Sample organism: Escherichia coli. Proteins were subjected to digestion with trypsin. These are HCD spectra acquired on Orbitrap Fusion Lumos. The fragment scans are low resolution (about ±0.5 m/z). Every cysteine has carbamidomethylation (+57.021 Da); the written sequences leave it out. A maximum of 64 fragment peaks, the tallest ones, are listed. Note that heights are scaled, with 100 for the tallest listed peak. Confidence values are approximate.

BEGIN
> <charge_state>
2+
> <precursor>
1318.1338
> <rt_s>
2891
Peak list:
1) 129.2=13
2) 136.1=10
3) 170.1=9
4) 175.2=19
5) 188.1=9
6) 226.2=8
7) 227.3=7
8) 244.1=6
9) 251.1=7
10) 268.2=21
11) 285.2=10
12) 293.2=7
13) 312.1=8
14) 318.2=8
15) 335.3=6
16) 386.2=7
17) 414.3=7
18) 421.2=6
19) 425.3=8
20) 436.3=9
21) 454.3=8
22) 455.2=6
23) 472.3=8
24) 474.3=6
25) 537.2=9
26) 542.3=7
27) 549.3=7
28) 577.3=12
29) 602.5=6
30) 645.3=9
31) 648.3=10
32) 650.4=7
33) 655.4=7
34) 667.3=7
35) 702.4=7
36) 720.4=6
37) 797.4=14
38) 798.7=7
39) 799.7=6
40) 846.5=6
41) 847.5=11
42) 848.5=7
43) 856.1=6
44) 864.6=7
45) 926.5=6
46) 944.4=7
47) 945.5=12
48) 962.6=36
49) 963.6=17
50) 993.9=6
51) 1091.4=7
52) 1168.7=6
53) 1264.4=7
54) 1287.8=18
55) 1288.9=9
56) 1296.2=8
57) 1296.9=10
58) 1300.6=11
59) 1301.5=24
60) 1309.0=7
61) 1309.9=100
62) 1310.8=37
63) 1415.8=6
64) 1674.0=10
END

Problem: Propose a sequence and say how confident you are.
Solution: QRYEAAKDEEFTLQEFLTTCR
Reliability: 99%

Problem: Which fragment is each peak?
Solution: Y immonium = 136.1, y1 = 175.2, b2-NH3 = 268.2, b2 = 285.2, y2-NH3 = 318.2, y2 = 335.3, y3 = 436.3, y4 = 537.2, a4 = 549.3, b4 = 577.3, b5 = 648.3, y5 = 650.4, b6-NH3 = 702.4, y6 = 797.4, b7 = 847.5, b7 isotope = 848.5, y7 = 926.5, b8-H2O = 944.4, b8-NH3 = 945.5, b8 = 962.6, b8 isotope = 963.6, b9 = 1091.4, y11 = 1415.8, y13 = 1674.0

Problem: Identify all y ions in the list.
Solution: y1, y2, y3, y4, y5, y6, y7, y11 and y13.

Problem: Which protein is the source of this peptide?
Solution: Serine/threonine kinase YeaG (yeaG, P0ACY5), residues 9 to 29.

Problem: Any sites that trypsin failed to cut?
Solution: 2, after R2 and K7.

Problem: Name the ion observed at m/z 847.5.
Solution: The peak at m/z 847.5 comes from b7, that is, the first 7 residues (QRYEAAK), charge 1+.